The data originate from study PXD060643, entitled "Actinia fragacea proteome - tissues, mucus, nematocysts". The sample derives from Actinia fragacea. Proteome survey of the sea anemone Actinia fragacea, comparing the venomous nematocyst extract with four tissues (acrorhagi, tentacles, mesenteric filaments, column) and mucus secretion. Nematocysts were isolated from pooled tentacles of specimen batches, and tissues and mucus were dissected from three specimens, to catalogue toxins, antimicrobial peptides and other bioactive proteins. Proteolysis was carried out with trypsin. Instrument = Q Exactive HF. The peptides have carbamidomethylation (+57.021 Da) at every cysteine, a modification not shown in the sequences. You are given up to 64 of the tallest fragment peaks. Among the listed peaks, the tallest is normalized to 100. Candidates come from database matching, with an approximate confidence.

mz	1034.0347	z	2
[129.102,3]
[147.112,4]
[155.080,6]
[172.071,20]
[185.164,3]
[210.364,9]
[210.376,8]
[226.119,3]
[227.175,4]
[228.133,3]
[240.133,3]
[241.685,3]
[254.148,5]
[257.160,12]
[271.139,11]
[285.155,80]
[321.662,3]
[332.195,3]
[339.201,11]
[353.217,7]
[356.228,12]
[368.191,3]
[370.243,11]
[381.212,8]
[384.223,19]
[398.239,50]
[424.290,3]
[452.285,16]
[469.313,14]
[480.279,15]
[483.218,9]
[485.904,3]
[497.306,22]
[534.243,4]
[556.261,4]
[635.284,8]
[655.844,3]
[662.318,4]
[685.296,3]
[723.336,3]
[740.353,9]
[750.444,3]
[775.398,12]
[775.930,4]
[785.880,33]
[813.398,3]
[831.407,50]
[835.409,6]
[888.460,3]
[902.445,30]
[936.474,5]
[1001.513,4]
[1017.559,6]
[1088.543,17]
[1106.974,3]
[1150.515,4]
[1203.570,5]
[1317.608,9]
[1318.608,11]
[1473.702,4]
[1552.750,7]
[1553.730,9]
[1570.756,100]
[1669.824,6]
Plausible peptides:
#1 GNILVPGVNDSVAPVTEEEK: confident, 98%
Elemental formula: C89H147N23O33
Calculated monoisotopic mass: 2066.0532 Da
Precursor error: +0.8 ppm
Share of listed intensity explained: 79%
Bond coverage: 14 of 19
Protein match: Cytosolic non-specific dipeptidase-like isoform X1 (LOC116307316, A0A6P8J1E9)
Residues: 257-276
Precursor neutral mass: 2066.055 Da
Interpreted peaks:
[129.102,3] "y1-H2O"
[147.112,4] "y1"
[155.080,6] "internal PG"
[172.071,20] "b2"
[185.164,3] "?"
[210.364,9] "?"
[210.376,8] "?"
[226.119,3] "?"
[227.175,4] "internal IL"
[228.133,3] "internal NI"
[240.133,3] "?"
[241.685,3] "?"
[254.148,5] "internal VPG"
[257.160,12] "a3"
[271.139,11] "internal GVN"
[285.155,80] "b3"
[321.662,3] "?"
[332.195,3] "?"
[339.201,11] "?"
[353.217,7] "internal VPGV"
[356.228,12] "?"
[368.191,3] "internal PGVN"
[370.243,11] "a4"
[381.212,8] "b4-NH3"
[384.223,19] "?"
[398.239,50] "b4"
[424.290,3] "?"
[452.285,16] "?"
[469.313,14] "a5"
[480.279,15] "b5-NH3"
[483.218,9] "internal PGVND"
[485.904,3] "?"
[497.306,22] "b5"
[534.243,4] "y4"
[556.261,4] "internal PVTEE"
[635.284,8] "y5"
[655.844,3] "?"
[662.318,4] "?"
[685.296,3] "?"
[723.336,3] "?"
[740.353,9] "?"
[750.444,3] "b8"
[775.398,12] "?"
[775.930,4] "?"
[785.880,33] "y15^2+"
[813.398,3] "y7-H2O"
[831.407,50] "y7"
[835.409,6] "y16^2+"
[888.460,3] "?"
[902.445,30] "y8"
[936.474,5] "?"
[1001.513,4] "y9"
[1017.559,6] "?"
[1088.543,17] "y10"
[1106.974,3] "?"
[1150.515,4] "?"
[1203.570,5] "y11"
[1317.608,9] "y12"
[1318.608,11] "y12 iso1"
[1473.702,4] "y14"
[1552.750,7] "y15-H2O"
[1553.730,9] "y15-NH3"
[1570.756,100] "y15"
[1669.824,6] "y16"